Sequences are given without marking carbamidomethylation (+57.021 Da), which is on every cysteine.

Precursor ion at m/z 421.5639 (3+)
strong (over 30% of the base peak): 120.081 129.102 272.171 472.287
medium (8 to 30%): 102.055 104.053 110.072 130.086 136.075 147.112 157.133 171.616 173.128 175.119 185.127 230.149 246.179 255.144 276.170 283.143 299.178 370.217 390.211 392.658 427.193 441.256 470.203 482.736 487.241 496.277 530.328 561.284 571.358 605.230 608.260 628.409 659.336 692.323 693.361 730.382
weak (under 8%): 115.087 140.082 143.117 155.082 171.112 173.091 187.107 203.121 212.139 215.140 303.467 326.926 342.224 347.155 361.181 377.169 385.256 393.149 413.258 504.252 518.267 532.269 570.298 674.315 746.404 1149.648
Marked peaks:
y1	175.119
y2	272.171
y3	385.256
y4	472.287
y5	571.358
b2	230.149
b5	561.284
b6	692.323
y2-NH3	255.144
b2-H2O	212.139
b6-H2O	674.315
Imm-E	102.055
Imm-M	104.053
Top hit: TKTTEMVSIPR
Confidence: 99%
Modified residues: none
Calculated mass: 1261.6700 Da
Precursor error: -0.1 ppm
Backbone bonds with an ion: 7 of 10
Source protein: Polyisoprenyl-teichoic acid--peptidoglycan teichoic acid transferase TagU (tagU, A0ABM5M1T4)
Measured neutral mass: 1261.670 Da
Residues the ladder does not order: T1-K2, T3-E5

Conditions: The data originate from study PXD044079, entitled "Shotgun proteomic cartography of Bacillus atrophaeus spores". Derived from Bacillus atrophaeus ATCC 9372. Experimental condition: strain: ATCC 9372; material: spores; extract: SDS-PAGE single band, trypsin digest. Digestion of the proteins employed trypsin. The mass spectrometer was Q Exactive HF.